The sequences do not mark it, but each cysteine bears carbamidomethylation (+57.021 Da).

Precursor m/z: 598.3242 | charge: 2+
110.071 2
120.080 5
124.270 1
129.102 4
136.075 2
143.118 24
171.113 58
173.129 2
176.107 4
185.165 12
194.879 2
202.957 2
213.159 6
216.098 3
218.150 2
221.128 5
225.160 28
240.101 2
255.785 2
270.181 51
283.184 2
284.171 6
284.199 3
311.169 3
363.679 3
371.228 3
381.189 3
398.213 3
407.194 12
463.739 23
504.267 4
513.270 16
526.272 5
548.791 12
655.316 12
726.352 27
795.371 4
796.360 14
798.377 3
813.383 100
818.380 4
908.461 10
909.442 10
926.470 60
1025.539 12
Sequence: VAVLSAEQNHK
Probability correct: 0.99
Modified residues: none
Molecular formula: C51H86N16O17
Calculated monoisotopic mass: 1194.6357 Da
Explained intensity: 87%
Cleavages seen: 9 of 10
Species: Homo sapiens
Precursor neutral mass: 1194.634 Da
Residues whose order the peaks leave open: H10-K11
Labelled peaks: 110.071 Imm-H; 129.102 y1-H2O; 143.118 a2; 171.113 b2; 185.165 int(VL-CO); 213.159 int(VL); 270.181 b3; 284.171 y2; 284.199 int(AVL); 363.679 y6 2+; 371.228 int(AVLS); 381.189 y3-NH3; 398.213 y3; 407.194 y7 2+; 463.739 y8 2+; 504.267 y9-H2O 2+; 513.270 y9 2+; 526.272 y4; 548.791 y10 2+; 655.316 y5; 726.352 y6; 795.371 y7-H2O; 796.360 y7-NH3; 813.383 y7; 908.461 y8-H2O; 909.442 y8-NH3; 926.470 y8; 1025.539 y9

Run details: The sample derives from Homo sapiens. Spectra were acquired by HCD fragmentation.